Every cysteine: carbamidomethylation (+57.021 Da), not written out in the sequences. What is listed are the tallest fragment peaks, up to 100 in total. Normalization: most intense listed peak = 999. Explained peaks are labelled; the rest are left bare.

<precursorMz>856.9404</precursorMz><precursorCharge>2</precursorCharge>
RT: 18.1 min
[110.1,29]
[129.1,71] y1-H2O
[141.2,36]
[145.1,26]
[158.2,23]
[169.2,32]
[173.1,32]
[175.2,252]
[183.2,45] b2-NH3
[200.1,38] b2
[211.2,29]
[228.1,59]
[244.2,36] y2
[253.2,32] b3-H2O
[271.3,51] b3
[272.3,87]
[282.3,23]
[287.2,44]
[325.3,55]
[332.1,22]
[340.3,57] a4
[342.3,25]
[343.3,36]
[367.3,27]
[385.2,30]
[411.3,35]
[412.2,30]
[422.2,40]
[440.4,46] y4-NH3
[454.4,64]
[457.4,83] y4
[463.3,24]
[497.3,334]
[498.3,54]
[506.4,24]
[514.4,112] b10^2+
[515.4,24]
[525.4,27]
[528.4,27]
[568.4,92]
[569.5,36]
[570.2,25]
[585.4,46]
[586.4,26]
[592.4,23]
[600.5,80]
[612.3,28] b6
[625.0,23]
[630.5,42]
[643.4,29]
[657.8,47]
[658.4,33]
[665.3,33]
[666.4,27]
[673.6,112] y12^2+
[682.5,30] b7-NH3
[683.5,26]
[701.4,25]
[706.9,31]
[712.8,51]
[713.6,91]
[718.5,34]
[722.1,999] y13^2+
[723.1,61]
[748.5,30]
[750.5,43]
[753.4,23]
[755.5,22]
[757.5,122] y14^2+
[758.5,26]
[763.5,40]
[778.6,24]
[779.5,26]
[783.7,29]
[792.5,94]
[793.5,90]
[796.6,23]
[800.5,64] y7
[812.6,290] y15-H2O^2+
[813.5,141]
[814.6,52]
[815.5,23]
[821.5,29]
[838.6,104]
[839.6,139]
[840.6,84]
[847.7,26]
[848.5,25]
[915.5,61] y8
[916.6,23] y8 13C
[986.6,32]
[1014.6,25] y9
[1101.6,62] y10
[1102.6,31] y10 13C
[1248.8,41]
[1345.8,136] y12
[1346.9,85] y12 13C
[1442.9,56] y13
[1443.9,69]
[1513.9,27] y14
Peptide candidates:
* AKAPPFSVDNNDGRPK (99%)
Mods: none; Calculated mass: 1711.8642 Da; Precursor mass error: +1.2 ppm; Intensity explained: 43%; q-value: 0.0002; Neutral mass: 1711.866 Da; Residues whose order the peaks leave open: A1-K2, P5-F6, N11-D12, G13-R14, P15-K16

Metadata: Sample species: Toxoplasma gondii. The protein sample was treated with trypsin for digestion. The experiment used Orbitrap Eclipse as its mass spectrometer. Fragment m/z values are accurate only to about 0.5.